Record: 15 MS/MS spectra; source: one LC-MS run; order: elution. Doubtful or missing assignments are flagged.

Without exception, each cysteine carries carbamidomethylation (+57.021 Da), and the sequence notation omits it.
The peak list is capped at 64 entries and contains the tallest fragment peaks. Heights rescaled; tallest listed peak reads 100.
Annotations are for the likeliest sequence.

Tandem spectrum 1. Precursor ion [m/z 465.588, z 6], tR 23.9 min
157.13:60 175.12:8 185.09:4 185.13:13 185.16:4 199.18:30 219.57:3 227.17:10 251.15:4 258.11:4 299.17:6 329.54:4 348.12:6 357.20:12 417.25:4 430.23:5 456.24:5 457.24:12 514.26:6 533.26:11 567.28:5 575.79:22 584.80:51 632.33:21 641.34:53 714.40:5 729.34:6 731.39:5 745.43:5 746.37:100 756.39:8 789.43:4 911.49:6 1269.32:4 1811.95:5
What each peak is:
m/z 175.12: y1
m/z 251.15: b4^2+
m/z 632.33: b5
m/z 746.37: b6
m/z 430.23: b7^2+
m/z 729.34: b6-17
Proposed peptide: RSTRMNILGSQSPLHPSTLSTVIHR, low, 40%

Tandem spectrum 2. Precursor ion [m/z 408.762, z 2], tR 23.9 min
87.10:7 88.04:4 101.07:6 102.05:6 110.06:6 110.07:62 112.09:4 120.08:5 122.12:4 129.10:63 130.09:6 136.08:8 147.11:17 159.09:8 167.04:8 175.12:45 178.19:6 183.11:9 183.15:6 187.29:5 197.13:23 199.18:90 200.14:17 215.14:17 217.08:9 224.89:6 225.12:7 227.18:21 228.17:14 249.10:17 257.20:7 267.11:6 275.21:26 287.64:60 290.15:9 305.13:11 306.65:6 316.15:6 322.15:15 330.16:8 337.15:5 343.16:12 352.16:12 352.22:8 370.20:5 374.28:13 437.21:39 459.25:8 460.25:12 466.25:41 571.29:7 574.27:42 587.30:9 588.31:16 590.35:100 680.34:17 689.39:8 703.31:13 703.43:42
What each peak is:
m/z 147.11: y1
m/z 275.21: y2
m/z 374.28: y3
m/z 590.35: y5
m/z 703.43: y6
m/z 227.18: b2
m/z 129.10: y1-18
m/z 130.09: y1-17
m/z 257.20: y2-18
m/z 199.18: a2
m/z 316.15: SEV internal
m/z 330.16: LSE internal
m/z 102.05: imm. E
Proposed peptide: LLSEVKK, moderate, 80%

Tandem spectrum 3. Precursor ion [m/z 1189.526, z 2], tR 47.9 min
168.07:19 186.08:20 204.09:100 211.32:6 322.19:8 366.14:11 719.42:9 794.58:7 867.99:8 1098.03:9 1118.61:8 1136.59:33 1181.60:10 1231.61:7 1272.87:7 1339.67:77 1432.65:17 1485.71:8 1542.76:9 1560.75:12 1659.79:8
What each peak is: nothing assigned
Proposed peptide: unassigned

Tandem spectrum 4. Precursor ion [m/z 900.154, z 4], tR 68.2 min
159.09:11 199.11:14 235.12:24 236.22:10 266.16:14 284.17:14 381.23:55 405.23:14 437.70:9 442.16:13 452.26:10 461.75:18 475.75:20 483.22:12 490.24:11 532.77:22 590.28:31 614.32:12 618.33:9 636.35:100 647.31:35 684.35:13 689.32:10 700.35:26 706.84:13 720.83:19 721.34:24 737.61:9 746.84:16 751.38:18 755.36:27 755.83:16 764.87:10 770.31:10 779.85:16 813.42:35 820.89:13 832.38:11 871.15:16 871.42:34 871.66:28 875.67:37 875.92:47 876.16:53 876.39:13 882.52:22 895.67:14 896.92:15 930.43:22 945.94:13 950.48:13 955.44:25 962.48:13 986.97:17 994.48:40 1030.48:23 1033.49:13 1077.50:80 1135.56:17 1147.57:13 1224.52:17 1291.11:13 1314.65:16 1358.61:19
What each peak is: nothing assigned
Proposed peptide: unknown

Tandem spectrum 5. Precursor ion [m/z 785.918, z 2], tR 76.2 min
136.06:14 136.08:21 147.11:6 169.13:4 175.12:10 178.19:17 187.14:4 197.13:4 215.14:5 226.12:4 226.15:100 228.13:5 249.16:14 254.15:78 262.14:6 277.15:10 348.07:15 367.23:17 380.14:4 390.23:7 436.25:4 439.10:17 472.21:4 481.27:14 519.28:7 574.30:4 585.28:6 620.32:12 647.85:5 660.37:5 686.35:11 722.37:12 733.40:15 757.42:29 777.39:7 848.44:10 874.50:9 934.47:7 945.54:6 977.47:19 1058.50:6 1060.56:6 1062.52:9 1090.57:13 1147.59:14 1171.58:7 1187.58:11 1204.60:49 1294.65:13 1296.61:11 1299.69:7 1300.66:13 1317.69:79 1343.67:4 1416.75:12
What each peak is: nothing assigned
Proposed peptide: none found

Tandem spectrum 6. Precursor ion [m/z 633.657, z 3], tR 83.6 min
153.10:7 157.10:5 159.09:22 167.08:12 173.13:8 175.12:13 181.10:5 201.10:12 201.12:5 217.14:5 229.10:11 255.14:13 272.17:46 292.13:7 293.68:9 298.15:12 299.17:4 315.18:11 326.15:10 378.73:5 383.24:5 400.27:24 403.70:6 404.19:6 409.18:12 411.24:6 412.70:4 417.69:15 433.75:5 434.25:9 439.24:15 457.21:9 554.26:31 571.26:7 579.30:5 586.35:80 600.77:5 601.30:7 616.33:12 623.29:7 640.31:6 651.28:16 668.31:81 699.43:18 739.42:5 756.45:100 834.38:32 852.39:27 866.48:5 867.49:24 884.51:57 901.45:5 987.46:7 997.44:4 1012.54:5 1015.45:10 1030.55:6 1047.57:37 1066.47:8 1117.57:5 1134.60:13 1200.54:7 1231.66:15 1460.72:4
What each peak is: nothing assigned
Proposed peptide: unassigned

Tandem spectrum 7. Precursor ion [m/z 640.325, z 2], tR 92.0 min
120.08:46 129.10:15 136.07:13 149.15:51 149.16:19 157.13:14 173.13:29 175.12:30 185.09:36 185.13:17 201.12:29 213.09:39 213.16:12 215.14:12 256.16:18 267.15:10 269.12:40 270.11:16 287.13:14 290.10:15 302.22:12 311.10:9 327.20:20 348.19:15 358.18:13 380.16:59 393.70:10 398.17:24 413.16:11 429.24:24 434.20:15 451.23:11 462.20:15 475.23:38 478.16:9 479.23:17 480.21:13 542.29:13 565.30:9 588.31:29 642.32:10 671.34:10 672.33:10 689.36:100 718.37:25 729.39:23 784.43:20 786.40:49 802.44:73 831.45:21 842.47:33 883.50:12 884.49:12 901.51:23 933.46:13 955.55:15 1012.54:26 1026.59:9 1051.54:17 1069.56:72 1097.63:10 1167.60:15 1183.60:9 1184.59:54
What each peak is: nothing assigned
Proposed peptide: no confident match

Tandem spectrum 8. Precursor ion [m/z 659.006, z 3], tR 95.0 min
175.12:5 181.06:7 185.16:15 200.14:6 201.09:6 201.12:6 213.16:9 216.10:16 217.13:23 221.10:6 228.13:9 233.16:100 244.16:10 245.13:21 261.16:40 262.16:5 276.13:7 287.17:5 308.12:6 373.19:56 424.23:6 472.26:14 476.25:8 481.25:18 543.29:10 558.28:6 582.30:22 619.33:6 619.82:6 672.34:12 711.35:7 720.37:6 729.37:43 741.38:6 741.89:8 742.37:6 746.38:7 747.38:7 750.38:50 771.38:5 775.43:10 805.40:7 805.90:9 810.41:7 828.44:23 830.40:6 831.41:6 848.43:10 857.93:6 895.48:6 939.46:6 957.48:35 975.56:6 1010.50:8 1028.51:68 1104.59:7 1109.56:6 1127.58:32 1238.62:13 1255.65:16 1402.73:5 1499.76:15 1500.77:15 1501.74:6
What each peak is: nothing assigned
Proposed peptide: no peptide assigned

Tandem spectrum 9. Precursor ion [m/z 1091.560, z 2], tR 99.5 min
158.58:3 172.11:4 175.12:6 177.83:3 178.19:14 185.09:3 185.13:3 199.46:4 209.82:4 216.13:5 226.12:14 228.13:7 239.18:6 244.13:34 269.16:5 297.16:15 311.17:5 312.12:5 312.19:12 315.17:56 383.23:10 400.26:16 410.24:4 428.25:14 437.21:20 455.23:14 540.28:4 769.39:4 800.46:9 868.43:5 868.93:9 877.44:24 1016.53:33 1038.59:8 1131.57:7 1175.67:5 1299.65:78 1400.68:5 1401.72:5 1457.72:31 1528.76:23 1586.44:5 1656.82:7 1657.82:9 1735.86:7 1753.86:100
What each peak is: nothing assigned
Proposed peptide: unknown
Seems to contain ions of: SGVALPGAAGTPADSEAGLLEAAR, 2+, precursor 1091.06. Ions: y1 175.12, b3 244.13, b4 315.17, b5 428.25, y8 800.46, y10 1016.53, y11 1131.57, y13 1299.65, y15 1457.72, y16 1528.76, y18 1656.82, y19 1753.86

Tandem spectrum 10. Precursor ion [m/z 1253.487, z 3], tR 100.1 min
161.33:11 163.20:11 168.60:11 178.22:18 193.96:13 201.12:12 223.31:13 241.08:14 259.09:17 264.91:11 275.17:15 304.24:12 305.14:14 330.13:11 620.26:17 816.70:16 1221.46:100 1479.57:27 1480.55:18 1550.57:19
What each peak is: nothing assigned
Proposed peptide: no peptide assigned

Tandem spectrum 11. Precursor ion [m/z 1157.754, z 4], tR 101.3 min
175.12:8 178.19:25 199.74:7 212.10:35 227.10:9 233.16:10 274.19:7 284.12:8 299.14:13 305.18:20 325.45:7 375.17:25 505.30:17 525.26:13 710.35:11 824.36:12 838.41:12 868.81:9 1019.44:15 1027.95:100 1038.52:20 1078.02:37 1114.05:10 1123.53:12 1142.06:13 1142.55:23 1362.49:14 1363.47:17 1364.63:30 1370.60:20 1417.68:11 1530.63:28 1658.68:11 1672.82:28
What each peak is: nothing assigned
Proposed peptide: not identified

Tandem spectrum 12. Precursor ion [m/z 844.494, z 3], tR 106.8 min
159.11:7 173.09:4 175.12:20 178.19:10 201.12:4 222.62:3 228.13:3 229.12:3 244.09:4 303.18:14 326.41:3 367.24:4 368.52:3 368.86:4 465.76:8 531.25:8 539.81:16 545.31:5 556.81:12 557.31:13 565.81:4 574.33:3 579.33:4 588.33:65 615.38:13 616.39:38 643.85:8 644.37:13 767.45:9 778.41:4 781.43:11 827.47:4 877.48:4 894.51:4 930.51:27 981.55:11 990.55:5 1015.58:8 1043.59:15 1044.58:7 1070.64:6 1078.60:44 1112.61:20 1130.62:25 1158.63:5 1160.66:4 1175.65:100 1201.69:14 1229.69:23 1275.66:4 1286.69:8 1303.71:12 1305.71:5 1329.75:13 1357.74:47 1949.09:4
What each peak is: nothing assigned
Proposed peptide: unidentified

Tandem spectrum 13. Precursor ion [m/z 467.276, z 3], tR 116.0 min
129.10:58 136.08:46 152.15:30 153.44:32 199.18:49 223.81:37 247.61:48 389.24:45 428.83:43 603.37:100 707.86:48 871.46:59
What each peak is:
m/z 389.24: y3
m/z 129.10: y1-18
Proposed peptide: KAKQDVIEVIEK, very low, 35%

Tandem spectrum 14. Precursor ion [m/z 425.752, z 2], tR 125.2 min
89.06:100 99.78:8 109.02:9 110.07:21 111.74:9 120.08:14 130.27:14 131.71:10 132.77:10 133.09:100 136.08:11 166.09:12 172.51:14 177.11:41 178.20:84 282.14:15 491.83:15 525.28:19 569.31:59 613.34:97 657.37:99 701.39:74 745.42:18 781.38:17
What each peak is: nothing assigned
Proposed peptide: unidentified

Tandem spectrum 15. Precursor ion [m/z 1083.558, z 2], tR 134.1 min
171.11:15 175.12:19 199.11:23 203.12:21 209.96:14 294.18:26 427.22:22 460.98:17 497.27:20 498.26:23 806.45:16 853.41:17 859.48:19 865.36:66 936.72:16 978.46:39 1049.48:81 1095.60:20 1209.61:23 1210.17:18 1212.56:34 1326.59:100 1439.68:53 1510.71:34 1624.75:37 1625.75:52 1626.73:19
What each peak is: nothing assigned
Proposed peptide: no peptide assigned
Seems to contain ions of: MVPTINAINYALGNEMVCR, 2+, precursor 1083.53. Ions: y1 175.12, y7 865.36, y9 1049.48, y10 1212.56, y11 1326.59, y12 1439.68, y13 1510.71, y14 1624.75

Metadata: The biological material was derived from Homo sapiens. Sample conditions: material: retinal pigment epithelium, organelle-enriched fraction; clinical group: no AMD (Minnesota Grading System stage 1). Protease: trypsin. Acquisition was done on Orbitrap Fusion Lumos.